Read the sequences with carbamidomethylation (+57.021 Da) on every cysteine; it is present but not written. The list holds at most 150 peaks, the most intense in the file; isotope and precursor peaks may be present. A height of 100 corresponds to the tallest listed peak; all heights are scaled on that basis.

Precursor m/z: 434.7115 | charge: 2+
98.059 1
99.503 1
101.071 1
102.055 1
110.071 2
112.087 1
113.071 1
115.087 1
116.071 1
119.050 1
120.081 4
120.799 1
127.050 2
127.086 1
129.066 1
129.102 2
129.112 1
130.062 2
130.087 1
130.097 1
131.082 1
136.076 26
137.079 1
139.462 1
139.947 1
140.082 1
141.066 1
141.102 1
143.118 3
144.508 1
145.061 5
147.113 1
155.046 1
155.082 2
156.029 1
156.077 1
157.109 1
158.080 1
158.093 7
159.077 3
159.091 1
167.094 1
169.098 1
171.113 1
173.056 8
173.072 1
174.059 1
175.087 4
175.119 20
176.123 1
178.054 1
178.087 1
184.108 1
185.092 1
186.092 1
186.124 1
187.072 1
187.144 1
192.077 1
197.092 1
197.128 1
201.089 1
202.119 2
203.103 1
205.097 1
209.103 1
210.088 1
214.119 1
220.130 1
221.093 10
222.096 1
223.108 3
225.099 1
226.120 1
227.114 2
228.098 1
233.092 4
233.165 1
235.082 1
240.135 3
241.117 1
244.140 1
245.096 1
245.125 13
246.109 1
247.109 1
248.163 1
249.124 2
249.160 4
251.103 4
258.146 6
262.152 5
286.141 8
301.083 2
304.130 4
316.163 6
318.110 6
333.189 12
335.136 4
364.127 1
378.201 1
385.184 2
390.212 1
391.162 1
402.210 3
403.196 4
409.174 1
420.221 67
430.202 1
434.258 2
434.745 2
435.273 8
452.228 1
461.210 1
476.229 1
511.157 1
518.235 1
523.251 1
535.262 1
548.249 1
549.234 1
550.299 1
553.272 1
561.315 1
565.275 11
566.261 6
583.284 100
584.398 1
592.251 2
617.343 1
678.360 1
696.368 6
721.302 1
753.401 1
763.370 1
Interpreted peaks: 112.087 -> immonium R-NH3, 129.112 -> immonium R, 131.082 -> internal-SA-CO, 136.076 -> immonium Y, 137.079 -> immonium Y M+1, 141.066 -> internal-SA-H2O, 143.118 -> internal-GL-CO, 145.061 -> a2, 155.046 -> b2-H2O, 157.109 -> y1-H2O, 158.093 -> y1-NH3, 159.077 -> internal-SA, 171.113 -> internal-GL, 173.056 -> b2, 174.059 -> b2 M+1, 175.119 -> y1, 176.123 -> y1 M+1, 223.108 -> internal-YS-CO, 228.098 -> internal-SAS-H2O, 233.092 -> internal-YS-H2O, 244.140 -> y2-H2O, 245.125 -> y2-NH3, 246.109 -> internal-SAS, 251.103 -> internal-YS, 258.146 -> a3, 262.152 -> y2, 286.141 -> b3, 316.163 -> y3-NH3, 333.189 -> y3, 402.210 -> y4-H2O, 403.196 -> y4-NH3, 409.174 -> internal-YSAS, 420.221 -> y4, 565.275 -> y5-H2O, 566.261 -> y5-NH3, 583.284 -> y5, 678.360 -> y6-H2O, 696.368 -> y6
Peptide call: DGLYSASR 99%
Mods: none; Formula: C36H57N11O14; Error: -0.2 ppm; Matched intensity: 74%; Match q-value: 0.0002; Measured neutral mass: 867.408 Da; Order taken from the database: D1-G2

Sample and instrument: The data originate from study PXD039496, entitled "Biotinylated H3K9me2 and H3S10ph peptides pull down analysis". Species sampled: Mus musculus. Mouse spermatogonial stem cells were differentiated in vitro for 48 h by co-culture with testicular somatic cells, and lysates were used for pull-down with biotinylated histone H3 peptides. Unmodified H3, H3K9me2 and H3S10ph peptide baits (three replicates each) were compared to identify modification-specific binding proteins. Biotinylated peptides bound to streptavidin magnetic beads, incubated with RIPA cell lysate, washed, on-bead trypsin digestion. Conditions of this sample: strain: EGFP-SSC cell line; material: spermatogonial stem cell lysate; treatment: H3K9me2 peptide bait; time: 48 h differentiation co-culture; extract: biotin-streptavidin peptide pull-down, on-bead digest. The proteins underwent trypsin digestion. Source instrument: Orbitrap Fusion Lumos. Multiply charged fragments may be listed at their singly charged m/z, since the data were charge-deconvoluted.